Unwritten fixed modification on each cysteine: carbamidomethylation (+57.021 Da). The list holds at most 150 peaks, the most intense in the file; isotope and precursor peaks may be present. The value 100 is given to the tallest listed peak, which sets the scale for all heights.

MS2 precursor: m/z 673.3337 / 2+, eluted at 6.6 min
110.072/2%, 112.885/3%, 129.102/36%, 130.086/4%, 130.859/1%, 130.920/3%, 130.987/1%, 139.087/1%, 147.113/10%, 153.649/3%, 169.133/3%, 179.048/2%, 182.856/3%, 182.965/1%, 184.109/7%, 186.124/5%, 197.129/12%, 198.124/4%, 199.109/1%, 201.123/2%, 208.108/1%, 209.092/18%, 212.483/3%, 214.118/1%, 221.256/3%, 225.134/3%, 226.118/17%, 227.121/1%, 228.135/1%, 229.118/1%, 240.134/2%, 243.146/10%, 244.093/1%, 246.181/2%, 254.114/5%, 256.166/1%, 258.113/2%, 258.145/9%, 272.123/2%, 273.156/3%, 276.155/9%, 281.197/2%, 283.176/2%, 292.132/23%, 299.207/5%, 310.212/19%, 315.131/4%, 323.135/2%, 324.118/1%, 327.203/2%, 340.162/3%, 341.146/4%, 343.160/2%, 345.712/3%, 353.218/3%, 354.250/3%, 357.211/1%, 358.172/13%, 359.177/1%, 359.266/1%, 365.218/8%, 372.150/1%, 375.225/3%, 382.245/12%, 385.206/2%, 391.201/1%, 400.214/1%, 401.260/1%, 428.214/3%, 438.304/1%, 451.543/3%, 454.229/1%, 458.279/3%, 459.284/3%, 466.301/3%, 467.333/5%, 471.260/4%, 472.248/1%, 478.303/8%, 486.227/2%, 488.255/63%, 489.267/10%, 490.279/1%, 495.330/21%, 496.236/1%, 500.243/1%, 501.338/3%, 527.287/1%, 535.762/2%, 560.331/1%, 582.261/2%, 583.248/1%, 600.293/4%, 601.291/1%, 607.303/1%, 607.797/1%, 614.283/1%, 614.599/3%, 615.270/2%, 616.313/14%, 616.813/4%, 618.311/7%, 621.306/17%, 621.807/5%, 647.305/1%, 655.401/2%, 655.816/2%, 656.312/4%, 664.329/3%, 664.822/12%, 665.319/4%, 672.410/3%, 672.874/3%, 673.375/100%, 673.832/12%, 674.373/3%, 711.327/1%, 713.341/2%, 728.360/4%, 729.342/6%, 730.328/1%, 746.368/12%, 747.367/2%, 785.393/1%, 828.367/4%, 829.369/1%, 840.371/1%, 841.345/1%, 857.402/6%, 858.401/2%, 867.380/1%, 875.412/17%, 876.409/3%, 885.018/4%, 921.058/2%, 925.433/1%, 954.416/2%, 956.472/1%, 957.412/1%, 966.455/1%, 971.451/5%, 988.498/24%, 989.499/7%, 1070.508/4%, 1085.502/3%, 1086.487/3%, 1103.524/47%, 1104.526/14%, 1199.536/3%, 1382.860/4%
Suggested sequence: NKDLEQENVEK
Probability correct: 99%
Mods: none
Monoisotopic mass: 1344.6521 Da
Cleavages seen: 10 of 10
Protein match: Tropomyosin-1 (TPM1, P17536)
Residues: 29-39
Organism: Saccharomyces cerevisiae
Stretches of unproven order: none
Annotation: 129.102: y(1)-H2O; 130.086: y(1)-NH3; 147.113: y(1); 186.124: int NV-CO; 201.123: int DL-CO; 214.118: int NV; 225.134: b(2)-H2O; 226.118: b(2)-NH3; 227.121: b(2)-NH3 iso1; 229.118: int DL; 243.146: b(2); 244.093: int EN; 258.145: y(2)-H2O; 276.155: y(2); 340.162: b(3)-H2O; 341.146: b(3)-NH3; 343.160: int ENV; 357.211: y(3)-H2O; 358.172: b(3); 359.177: b(3) iso1; 372.150: int QEN; 375.225: y(3); 454.229: b(4)-NH3; 471.260: b(4); 486.227: b(8)²⁺; 489.267: y(4); 535.762: b(9)²⁺; 600.293: b(5); 607.303: y(10)-H2O²⁺; 607.797: y(10)-NH3²⁺; 616.313: y(10)²⁺; 616.813: y(10)²⁺ iso1; 618.311: y(5); 664.329: prec-H2O²⁺; 664.822: prec-NH3²⁺; 665.319: prec-NH3²⁺ iso1; 711.327: b(6)-NH3; 728.360: b(6); 729.342: y(6)-NH3; 746.368: y(6); 747.367: y(6) iso1; 840.371: b(7)-NH3; 857.402: b(7); 858.401: b(7) iso1; 875.412: y(7); 876.409: y(7) iso1; 954.416: b(8)-NH3; 971.451: b(8); 988.498: y(8); 989.499: y(8) iso1; 1070.508: b(9); 1085.502: y(9)-H2O; 1086.487: y(9)-NH3; 1103.524: y(9); 1104.526: y(9) iso1

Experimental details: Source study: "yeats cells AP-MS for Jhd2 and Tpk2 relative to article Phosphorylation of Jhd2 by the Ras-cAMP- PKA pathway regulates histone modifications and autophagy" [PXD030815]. The sample was prepared from Saccharomyces cerevisiae. Recorded for this sample: material: affinity-purified protein complexes from cell lysate; medium: YPD rich medium; time: grown to OD600 1.0; extract: anti-FLAG or IgG bead affinity purification, on-bead trypsin digest. Proteolytic enzyme: trypsin. Fragmentation by HCD; spectra measured on Q Exactive HF.